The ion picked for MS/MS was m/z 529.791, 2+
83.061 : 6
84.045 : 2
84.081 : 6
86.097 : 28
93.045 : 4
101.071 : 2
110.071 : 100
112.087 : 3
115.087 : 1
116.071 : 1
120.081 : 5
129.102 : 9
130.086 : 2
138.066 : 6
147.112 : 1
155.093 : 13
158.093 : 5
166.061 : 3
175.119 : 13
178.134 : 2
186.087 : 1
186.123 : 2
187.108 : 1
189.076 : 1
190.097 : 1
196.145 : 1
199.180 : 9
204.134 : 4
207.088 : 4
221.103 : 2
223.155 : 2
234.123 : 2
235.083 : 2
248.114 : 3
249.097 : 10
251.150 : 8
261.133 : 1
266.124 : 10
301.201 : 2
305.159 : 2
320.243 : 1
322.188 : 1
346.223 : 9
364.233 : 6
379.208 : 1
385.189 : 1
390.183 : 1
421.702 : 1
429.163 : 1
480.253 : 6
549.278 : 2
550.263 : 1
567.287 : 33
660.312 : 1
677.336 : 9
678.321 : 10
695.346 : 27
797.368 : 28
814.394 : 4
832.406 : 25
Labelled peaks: Imm-H (110.07), y5+ (567.29), Imm-L/I (86.10), y6+ (695.35), y7+ (832.41), y1+ (175.12), y6-NH3+ (678.32), int HQ (266.12), y6-H2O+ (677.34), a2+ (199.18), b3-H2O+ (346.22), int LH (251.15), b3+ (364.23), y4+ (480.25), Imm-F (120.08), y1-NH3+ (158.09), y7-H2O+ (814.39), Imm-R-NH3 (112.09), y5-H2O+ (549.28), y2-NH3+ (305.16), int LH-CO (223.16), Imm-Q-NH3 (84.05), Imm-Q (101.07), y5-NH3+ (550.26), y2+ (322.19), int LHQ (379.21)
Sequences that fit: {"LLHQSGTFR": "99%"}
Modified residues: none
Monoisotopic mass: 1057.5669 Da
Intensity explained: 72%
Bonds covered: 6 of 8
Protein match: Large ribosomal subunit assembly factor BipA (typA, A0A0B6AM43)
Location: 27-35
Measured neutral mass: 1057.567 Da
Order not shown by the fragments: G6-T7

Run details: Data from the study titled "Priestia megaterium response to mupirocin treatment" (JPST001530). Taxon: Priestia megaterium NBRC 15308 = ATCC 14581. Conditions of this sample: strain: NBRC 15308 (ATCC 14581). For digestion, trypsin was used. The spectra were recorded on Q Exactive.